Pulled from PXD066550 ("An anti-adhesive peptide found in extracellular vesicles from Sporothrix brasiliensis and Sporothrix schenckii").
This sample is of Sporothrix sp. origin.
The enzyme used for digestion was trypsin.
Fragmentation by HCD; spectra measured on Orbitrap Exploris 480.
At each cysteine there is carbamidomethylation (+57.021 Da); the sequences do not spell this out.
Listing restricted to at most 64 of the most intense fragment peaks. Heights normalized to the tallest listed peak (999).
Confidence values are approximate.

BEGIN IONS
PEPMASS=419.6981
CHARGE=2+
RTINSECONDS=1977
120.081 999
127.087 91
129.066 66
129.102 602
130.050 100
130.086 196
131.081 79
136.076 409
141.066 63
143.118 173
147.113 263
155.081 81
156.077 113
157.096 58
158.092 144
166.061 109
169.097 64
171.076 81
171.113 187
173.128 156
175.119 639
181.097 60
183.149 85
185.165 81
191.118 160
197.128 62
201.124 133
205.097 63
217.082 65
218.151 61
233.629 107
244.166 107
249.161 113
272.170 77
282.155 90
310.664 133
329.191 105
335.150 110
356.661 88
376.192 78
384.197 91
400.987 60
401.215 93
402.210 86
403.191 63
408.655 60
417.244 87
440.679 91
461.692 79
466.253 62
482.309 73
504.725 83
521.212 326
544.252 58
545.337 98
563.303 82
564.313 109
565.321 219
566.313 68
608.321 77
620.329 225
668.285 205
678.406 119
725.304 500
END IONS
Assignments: 175.119 y1 +R, 335.150 y2 +C, 521.212 y4 +GE, 668.285 y5 +F, 725.304 y6 +G, 171.113 b2 +LG, 158.092 y1-NH3, 143.118 a2, 120.081 immonium F
Hits: {"LGFGECR": "low, 50%", "IGFGECR": "low, 50%"}
The sequence fits with Ile and with Leu.
Observed mass: 837.382 Da